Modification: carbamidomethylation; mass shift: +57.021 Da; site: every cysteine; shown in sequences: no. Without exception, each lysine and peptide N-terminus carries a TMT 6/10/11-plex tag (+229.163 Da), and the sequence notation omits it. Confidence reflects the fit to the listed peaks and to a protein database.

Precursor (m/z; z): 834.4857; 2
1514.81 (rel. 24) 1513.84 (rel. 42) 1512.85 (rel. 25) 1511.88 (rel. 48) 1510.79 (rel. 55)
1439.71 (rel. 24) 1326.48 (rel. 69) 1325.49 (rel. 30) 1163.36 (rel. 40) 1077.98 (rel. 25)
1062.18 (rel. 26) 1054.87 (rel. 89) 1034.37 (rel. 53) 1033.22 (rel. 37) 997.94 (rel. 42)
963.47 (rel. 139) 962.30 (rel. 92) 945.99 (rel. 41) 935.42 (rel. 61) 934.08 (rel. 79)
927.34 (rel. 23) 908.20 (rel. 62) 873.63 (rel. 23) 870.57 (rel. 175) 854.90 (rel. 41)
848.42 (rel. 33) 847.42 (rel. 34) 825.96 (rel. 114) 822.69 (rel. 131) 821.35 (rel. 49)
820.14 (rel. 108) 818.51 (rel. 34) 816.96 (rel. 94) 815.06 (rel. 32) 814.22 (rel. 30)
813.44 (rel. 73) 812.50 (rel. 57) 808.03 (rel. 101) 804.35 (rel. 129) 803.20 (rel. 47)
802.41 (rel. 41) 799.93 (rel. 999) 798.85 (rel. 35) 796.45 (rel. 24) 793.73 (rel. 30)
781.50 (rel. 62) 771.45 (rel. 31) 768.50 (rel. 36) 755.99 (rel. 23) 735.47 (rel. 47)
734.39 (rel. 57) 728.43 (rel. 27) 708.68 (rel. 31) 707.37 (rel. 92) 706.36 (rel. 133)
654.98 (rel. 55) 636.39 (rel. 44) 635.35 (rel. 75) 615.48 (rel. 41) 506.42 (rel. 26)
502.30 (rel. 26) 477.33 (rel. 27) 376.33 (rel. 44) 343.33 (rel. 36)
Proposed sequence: LYEVIDTQTK
Chance of being right: 0.99
Elemental formula: C70[13C]8H128N14[15N]2O23; Taxon: Homo sapiens; Neutral mass: 1666.957 Da; Stretches of unproven order: Y2-E3, T7-Q8
Peak annotations:
y4: 706.36
y5-NH3: 804.35
b6: 962.30
b3: 635.35
b4: 734.39
y1: 376.33
b1: 343.33
b5: 847.42
y2: 477.33

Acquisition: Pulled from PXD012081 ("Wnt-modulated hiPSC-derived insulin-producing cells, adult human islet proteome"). Taxon: Homo sapiens. Cells and islets lysed, FASP digestion, TMT 11-plex labelling, offline basic pH reversed-phase fractionation into 12 fractions; nanoLC (Accucore C18, 2.5 h gradient) on Orbitrap Fusion with multi-notch SPS-MS3 quantification. Conditions of this sample: run type: fraction series; material: hiPSC-derived pancreatic endocrine cells and adult pancreatic islets (mixed in TMT pool); extract: basic pH reversed-phase peptide fraction. Enzyme: trypsin. Which instrument and fragmentation? Orbitrap Fusion and CID. MS2 resolution: low (0.5 m/z tolerance).